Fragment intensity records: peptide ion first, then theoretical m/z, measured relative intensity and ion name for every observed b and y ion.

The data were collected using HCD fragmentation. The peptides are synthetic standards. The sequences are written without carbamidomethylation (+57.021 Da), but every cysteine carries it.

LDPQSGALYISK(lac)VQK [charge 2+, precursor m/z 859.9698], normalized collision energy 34
147.1128|154 [y1];
229.1183|93 [b2];
275.1714|212 [y2];
326.1711|55 [b3];
374.2398|267 [y3];
454.2296|55 [b4];
541.2617|52 [b5];
574.3559|243 [y4];
633.3586|47 [y11^2+];
661.3879|714 [y5];
669.3203|130 [b7];
745.9143|316 [y13^2+];
774.4720|477 [y6];
782.4043|82 [b8];
937.5353|704 [y7];
945.4677|46 [b9];
1050.6194|455 [y8];
1121.6565|175 [y9];
1178.6780|436 [y10];
1265.7100|999 [y11];
1393.7686|90 [y12];
1490.8213|53 [y13]

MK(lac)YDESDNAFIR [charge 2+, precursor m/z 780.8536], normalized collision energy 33
175.1190|144 [y1];
288.2030|37 [y2];
332.1638|320 [b2];
435.2714|46 [y3];
495.2272|66 [b3];
506.3085|31 [y4];
528.2029|11 [b8^2+];
610.2542|25 [b4];
620.3515|198 [y5];
715.3333|19 [y11^2+];
735.3784|62 [y6];
822.4105|197 [y7];
951.4531|265 [y8];
1055.3986|14 [b8];
1066.4800|449 [y9];
1229.5433|999 [y10];
1429.6594|39 [y11]

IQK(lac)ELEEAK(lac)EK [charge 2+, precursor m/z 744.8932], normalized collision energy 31
147.1128|999 [y1];
242.1499|481 [b2];
276.1554|424 [y2];
407.2213|49 [b6^2+];
442.2660|205 [b3];
476.2715|170 [y3];
524.2639|19 [y8^2+];
547.3086|112 [y4];
571.3086|140 [b4];
624.3219|156 [y9^2+];
676.3512|246 [y5];
688.3512|196 [y10^2+];
805.3938|202 [y6];
918.4778|202 [y7];
1047.5204|310 [y8];
1247.6366|560 [y9]

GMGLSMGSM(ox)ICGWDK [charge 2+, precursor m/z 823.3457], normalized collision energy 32
147.1128|255 [y1];
189.0692|430 [b2];
246.0907|999 [b3];
262.1397|522 [y2];
359.1747|216 [b4];
448.2191|120 [y3];
505.2405|660 [y4];
506.7150|55 [y8^2+];
577.2473|14 [b6];
600.7460|29 [y10^2+];
1012.4227|35 [y8];
1069.4441|203 [y9];
1198.4723|26 [b12]

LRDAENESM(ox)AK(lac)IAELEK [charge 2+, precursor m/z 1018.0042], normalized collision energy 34
147.1128|828 [y1];
276.1554|751 [y2];
385.2194|623 [b3];
389.2395|871 [y3];
518.2820|658 [y4];
585.2991|434 [b5];
589.3192|999 [y5];
667.3063|490 [b11^2+];
702.4033|413 [y6];
828.3846|530 [b7];
1133.4891|342 [b10];
1333.6052|580 [b11];
1888.8956|321 [b16]

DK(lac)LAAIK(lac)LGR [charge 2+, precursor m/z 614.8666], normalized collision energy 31
175.1190|652 [y1];
232.1404|240 [y2];
316.1503|965 [b2];
345.2245|105 [y3];
429.2344|559 [b3];
499.3000|25 [b8^2+];
500.2715|315 [b4];
527.8108|7 [b9^2+];
545.3406|240 [y4];
557.3531|22 [y9^2+];
658.4246|296 [y5];
684.3926|13 [b6];
729.4617|578 [y6];
800.4988|999 [y7];
884.5088|30 [b7];
913.5829|796 [y8]

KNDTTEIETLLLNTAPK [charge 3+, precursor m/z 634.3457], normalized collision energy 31
147.1128|150 [y1];
230.1135|86 [b4^2+];
244.1656|341 [y2];
315.2027|79 [y3];
345.1587|19 [b6^2+];
378.7343|469 [y7^2+];
416.2504|34 [y4];
435.2764|999 [y8^2+];
459.2198|68 [b4];
466.2220|21 [b8^2+];
530.2933|210 [y5];
560.2675|56 [b5];
629.8299|34 [b11^2+];
643.3774|353 [y6];
689.3101|205 [b6];
743.3934|6 [b13^2+];
756.4614|360 [y7];
772.4325|104 [y14^2+];
793.9172|18 [b14^2+];
802.3941|156 [b7];
869.5455|44 [y8];
931.4367|120 [b8];
970.5931|51 [y9];
1032.4844|129 [b9];
1099.6357|3 [y10];
1145.5685|59 [b10];
1258.6525|27 [b11]